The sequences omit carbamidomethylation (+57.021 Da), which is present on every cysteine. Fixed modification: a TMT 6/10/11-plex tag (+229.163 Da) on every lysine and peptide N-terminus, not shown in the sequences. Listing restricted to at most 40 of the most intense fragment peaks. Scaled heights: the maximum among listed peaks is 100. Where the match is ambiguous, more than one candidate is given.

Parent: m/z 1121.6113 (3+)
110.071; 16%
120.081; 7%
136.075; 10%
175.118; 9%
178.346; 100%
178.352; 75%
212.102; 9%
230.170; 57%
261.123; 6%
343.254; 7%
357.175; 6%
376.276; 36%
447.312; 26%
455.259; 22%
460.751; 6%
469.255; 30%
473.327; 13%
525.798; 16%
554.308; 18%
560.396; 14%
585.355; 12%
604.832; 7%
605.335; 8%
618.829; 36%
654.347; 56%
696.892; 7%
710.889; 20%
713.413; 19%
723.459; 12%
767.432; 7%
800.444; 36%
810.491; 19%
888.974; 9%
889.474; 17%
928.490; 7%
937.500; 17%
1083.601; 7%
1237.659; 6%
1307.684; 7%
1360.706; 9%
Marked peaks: 376.28 y1+ +K | 447.31 y2+ +A | 560.40 y3+ +I | 723.46 y4+ +Y | 810.49 y5+ +S | 1083.60 y7+ +CL | 1360.71 y9+ +NY | 585.36 b3+ +QNI | 713.41 b4+ +Q | 800.44 b5+ +S | 937.50 b6+ +H | 469.26 b6++ | 525.80 b7++ +L | 554.31 b8++ +G | 618.83 b9++ +E | 1307.68 b10+ +A | 654.35 b10++ | 710.89 b11++ +L | 767.43 b12++ +I | 888.97 b14++ +QD | 357.18 int(IQD) | 110.07 Imm-H | 136.08 Imm-Y | 230.17 cleaved tag | 889.47 b14++ iso1
Candidates:
  QNIQSHLGEALIQDLINYCLSYIAK: very high, 99%
Modified residues: only the fixed ones
Molecular formula: C145[13C]8H246N36[15N]2O44S
Calculated monoisotopic mass: 3361.8110 Da
Mass error: +0.3 ppm
Cleavages seen: 18 of 24
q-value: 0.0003
Order taken from the database: Q1-I3, Q13-D14, N17-Y18, C19-L20

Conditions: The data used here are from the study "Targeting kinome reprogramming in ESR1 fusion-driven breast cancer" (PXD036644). Species in the dataset: Homo sapiens and Mus musculus. Sample details: material: patient-derived xenograft tumor; clinical group: ER-positive breast cancer; fraction: 04. Cleaved with trypsin. Measured on LTQ Orbitrap (HCD).